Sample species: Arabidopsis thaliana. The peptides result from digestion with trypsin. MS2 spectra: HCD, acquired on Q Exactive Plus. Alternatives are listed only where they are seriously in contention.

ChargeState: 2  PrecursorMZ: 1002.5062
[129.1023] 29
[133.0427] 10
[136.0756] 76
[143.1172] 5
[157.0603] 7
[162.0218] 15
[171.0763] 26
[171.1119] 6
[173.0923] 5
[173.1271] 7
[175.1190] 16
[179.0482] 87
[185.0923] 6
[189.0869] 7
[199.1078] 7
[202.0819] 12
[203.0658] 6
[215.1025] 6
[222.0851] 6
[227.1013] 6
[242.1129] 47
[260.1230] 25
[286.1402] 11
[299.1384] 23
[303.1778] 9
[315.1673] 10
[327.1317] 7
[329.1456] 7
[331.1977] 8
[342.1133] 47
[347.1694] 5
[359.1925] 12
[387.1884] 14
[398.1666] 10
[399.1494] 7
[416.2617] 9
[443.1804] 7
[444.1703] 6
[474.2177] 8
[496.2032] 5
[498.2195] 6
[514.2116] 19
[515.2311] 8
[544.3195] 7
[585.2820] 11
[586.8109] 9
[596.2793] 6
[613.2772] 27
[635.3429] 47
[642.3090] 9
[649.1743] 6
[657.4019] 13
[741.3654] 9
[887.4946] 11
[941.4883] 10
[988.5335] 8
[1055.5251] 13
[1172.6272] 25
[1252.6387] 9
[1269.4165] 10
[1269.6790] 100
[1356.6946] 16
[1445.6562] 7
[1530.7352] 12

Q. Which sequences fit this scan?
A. STAVDSSSPPSTTELQIQR
Chance of being right: 0.90

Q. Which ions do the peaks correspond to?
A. b2-H2O at 171.0763, y1 at 175.1190, b2 at 189.0869, b3-H2O at 242.1129, b3 at 260.1230, internal AVD at 286.1402, y2 at 303.1778, a4 at 331.1977, b4 at 359.1925, internal TAVD at 387.1884, y3 at 416.2617, b5 at 474.2177, y4 at 544.3195, y10²⁺ at 586.8109, y11²⁺ at 635.3429, y5 at 657.4019, y7 at 887.4946, y8 at 988.5335, y10 at 1172.6272, y11 at 1269.6790

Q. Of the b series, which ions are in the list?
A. b2, b3, b4 and b5.